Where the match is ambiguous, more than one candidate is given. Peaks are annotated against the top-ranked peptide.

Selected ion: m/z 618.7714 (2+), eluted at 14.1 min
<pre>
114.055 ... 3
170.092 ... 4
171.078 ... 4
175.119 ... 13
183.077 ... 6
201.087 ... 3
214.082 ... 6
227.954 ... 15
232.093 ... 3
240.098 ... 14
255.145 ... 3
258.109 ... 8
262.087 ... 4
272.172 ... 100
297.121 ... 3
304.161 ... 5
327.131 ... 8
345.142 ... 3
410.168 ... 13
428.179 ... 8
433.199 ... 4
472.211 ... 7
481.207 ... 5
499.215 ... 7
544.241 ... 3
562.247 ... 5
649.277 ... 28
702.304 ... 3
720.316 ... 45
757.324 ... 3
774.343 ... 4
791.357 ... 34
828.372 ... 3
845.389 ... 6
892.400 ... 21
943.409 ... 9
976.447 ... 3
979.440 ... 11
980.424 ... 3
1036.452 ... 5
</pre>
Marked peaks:
mz,ion
175.12,y1
304.16,y2
433.20,y3
562.25,y4
649.28,y5
720.32,y6
791.36,y7
892.40,y8
979.44,y9
1036.45,y10
114.06,b1
201.09,b2
258.11,b3
345.14,b4
544.24,y4-H2O
702.30,y6-H2O
481.21,y9-H2O++
183.08,b2-H2O
240.10,b3-H2O
327.13,b4-H2O
428.18,b5-H2O
499.22,b6-H2O
214.08,SGS-H2O internal
232.09,SGS internal
Leading candidate: (+42.01)-ASGSTAASEEER
Certainty: very strong, 99%
Formula: C47H77N15O24
Calculated mass: 1235.5266 Da
Source protein: cAMP-dependent protein kinase type I-alpha regulatory subunit (Prkar1a, G5BLR9)
Location: 2-13
Observed mass: 1235.528 Da
Residues whose order the peaks leave open: none

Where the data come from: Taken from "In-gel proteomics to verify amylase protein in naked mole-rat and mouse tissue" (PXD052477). The study covers Mus musculus and Heterocephalus glaber. Sample conditions: extract: in-gel tryptic digest. Protease used: trypsin. Precursors were fragmented using HCD; instrument: Orbitrap Exploris 480.